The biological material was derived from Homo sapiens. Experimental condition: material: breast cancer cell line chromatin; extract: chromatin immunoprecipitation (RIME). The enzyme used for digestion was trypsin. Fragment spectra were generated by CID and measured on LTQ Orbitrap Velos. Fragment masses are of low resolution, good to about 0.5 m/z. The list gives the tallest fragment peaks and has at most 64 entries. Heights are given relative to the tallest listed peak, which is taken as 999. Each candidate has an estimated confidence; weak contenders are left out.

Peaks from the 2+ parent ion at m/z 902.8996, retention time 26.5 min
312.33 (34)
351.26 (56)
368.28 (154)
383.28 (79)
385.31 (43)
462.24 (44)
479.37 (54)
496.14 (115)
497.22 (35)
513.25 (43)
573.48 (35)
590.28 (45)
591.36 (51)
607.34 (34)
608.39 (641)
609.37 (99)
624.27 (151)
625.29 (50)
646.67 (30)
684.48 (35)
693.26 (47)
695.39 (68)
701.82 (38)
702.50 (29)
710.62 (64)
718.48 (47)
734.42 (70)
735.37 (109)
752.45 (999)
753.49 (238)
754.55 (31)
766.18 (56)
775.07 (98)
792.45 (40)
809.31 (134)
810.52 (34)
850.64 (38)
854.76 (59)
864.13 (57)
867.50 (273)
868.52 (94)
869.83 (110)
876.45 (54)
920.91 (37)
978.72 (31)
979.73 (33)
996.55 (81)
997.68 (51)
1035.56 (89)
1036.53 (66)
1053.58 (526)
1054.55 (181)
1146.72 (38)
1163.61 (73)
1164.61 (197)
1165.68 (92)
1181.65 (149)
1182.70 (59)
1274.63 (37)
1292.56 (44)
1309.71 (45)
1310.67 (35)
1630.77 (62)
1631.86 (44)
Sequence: (-17.03)-QQQQQQGEDGSPQAHR
Posterior probability: 99%
Chemical formula: C71H109N27O29 | Precursor error: -2.1 ppm | Bonds covered: 11 of 15 | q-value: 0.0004 | Precursor neutral mass: 1803.785 Da
Labelled peaks: 312.33 -> y2+, 351.26 -> b3-NH3+, 368.28 -> b3+, 383.28 -> y3+, 479.37 -> b4-NH3+, 496.14 -> b4+, 497.22 -> b4+ iso1, 607.34 -> b5-NH3+, 608.39 -> y5+, 609.37 -> y5+ iso1, 624.27 -> b5+, 625.29 -> b5+ iso1, 695.39 -> y6+, 735.37 -> b6-NH3+, 752.45 -> y7+ or b6+, 792.45 -> b7-NH3+, 809.31 -> b7+, 867.50 -> y8+, 868.52 -> y8+ iso1, 996.55 -> y9+, 997.68 -> y9+ iso1, 1035.56 -> y10-H2O+ or b9-H2O+, 1053.58 -> y10+, 1054.55 -> y10+ iso1, 1163.61 -> y11-H2O+, 1164.61 -> y11-NH3+, 1165.68 -> y11-NH3+ iso1, 1181.65 -> y11+, 1182.70 -> y11+ iso1, 1292.56 -> y12-NH3+, 1309.71 -> y12+, 1310.67 -> y12+ iso1, 1630.77 -> b15+, 1631.86 -> b15+ iso1